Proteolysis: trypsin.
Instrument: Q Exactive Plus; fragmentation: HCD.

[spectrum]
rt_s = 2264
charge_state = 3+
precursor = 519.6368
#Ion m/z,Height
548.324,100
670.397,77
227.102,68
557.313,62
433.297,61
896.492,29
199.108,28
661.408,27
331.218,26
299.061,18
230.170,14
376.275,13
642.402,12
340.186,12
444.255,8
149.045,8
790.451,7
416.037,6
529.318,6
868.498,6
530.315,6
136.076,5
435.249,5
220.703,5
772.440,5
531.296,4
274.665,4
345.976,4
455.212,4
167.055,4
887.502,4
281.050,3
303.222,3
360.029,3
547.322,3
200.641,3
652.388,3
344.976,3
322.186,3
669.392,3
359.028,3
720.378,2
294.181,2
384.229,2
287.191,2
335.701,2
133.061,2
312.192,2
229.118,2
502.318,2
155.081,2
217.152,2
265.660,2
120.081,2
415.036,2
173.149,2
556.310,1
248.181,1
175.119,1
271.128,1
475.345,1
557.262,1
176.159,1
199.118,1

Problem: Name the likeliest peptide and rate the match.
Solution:
1. [+229.1629]-TPELPELN[+0.9840]GK[+229.1629] - 0.99

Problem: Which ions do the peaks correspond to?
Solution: 548.324: y3, 670.397: b4, 227.102: int(PE), 557.313: b3, 433.297: y2, 896.492: b6, 199.108: int(PE-CO), 661.408: y4, 331.218: b1, 230.170: cleaved tag, 376.275: y1, 642.402: a4, 340.186: int(PEL), 444.255: y6²⁺, 790.451: y5, 529.318: a3, 868.498: a6, 530.315: y3-H2O, 435.249: y6-H2O²⁺, 772.440: y5-H2O, 531.296: y3-NH3, 274.665: y3²⁺, 455.212: int(PELN[+0.9840]), 887.502: y6, 303.222: a1, 652.388: b4-H2O, 229.118: int(LN[+0.9840]), 217.152: y2²⁺, 556.310: y8-H2O²⁺

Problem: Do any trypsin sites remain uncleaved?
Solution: None present.